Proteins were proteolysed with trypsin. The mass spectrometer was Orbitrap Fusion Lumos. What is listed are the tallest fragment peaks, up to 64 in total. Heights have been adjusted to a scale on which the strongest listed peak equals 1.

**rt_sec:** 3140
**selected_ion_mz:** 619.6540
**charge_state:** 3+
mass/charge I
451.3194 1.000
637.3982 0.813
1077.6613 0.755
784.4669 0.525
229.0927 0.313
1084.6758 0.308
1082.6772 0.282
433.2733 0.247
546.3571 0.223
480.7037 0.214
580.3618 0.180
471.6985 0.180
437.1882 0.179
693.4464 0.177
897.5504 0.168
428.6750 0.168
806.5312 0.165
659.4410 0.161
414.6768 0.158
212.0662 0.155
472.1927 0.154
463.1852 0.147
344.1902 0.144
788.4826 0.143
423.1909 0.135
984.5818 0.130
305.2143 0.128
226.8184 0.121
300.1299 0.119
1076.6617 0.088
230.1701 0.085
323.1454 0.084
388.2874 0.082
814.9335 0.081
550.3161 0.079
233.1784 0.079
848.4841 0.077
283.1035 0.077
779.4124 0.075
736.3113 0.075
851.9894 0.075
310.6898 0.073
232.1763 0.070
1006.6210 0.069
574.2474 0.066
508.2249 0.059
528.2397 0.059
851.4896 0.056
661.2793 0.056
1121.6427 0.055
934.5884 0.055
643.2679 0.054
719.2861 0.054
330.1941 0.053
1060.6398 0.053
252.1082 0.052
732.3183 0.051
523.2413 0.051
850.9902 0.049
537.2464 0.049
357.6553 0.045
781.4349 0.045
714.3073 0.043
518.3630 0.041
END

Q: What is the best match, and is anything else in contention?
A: NNAGGHANHSLFWK(tmtpro) [0.99]

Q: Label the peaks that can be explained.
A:
b2-NH3	212.07
b2	229.09
int NH	252.11
b3-NH3	283.10
b3	300.13
tag ion	305.21
y2-NH3^2+	310.69
int HAN	323.15
b9-NH3^2+	428.68
b9^2+	437.19
y1	451.32
b10-H2O^2+	471.70
b10-NH3^2+	472.19
b10^2+	480.70
b11-H2O^2+	528.24
b11^2+	537.25
y2	637.40
b8-NH3	719.29
b8	736.31
y11^2+	779.41
y3	784.47
y12^2+	814.93
y4	897.55
y5	984.58
y6	1121.64

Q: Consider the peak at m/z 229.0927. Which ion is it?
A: At m/z 229.0927: b2, corresponding to the first 2 residues (NN), charge 1+.

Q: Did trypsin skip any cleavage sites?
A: No.

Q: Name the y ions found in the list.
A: y1, y2, y3, y4, y5, y6, y11 and y12.